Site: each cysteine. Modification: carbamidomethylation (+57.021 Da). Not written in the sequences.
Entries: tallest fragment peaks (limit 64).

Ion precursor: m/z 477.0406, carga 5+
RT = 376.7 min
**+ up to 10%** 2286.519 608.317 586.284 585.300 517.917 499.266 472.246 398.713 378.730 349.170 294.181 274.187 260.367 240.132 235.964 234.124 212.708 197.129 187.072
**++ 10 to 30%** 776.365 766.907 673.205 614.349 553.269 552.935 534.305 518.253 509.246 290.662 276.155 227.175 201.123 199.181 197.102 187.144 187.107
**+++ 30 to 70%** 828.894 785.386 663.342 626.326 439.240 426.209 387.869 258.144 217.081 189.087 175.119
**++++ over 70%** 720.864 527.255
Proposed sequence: GRPDTVVSEDEEFRKVNFEK
ID confidence: 0.90
Runners-up: none in contention
Modified residues: none; Calculated monoisotopic mass: 2380.1659 Da; Precursor error: +0.3 ppm; Matched intensity: 63%; Cleavages seen: 9 of 19; Protein match: acetyl-CoA C-acetyltransferase (TRIADDRAFT_60963, B3S9M7); Residues: 232-251; Order not shown by the fragments: G1-D4, F13-F18, E19-K20
Interpreted peaks:
187.107 → int(VS)
189.087 → int(DT-CO)
197.102 → b2-NH3
201.123 → int(TV)
217.081 → int(DT)
258.144 → y2-H2O
276.155 → y2
426.209 → b4
499.266 → a5
509.246 → b5-H2O
527.255 → b5
534.305 → y8 2+
552.935 → y13 3+
553.269 → y13 3+ isotope
608.317 → b6-H2O
626.326 → b6
663.342 → y10 2+
720.864 → y11 2+
776.365 → y12-H2O 2+
785.386 → y12 2+
828.894 → y13 2+

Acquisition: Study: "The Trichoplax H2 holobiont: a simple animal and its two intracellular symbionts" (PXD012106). This one is from Trichoplax sp. H2. The sample: material: whole animals. The proteins were cleaved with trypsin. Fragmentation was carried out by HCD, with Q Exactive as the instrument.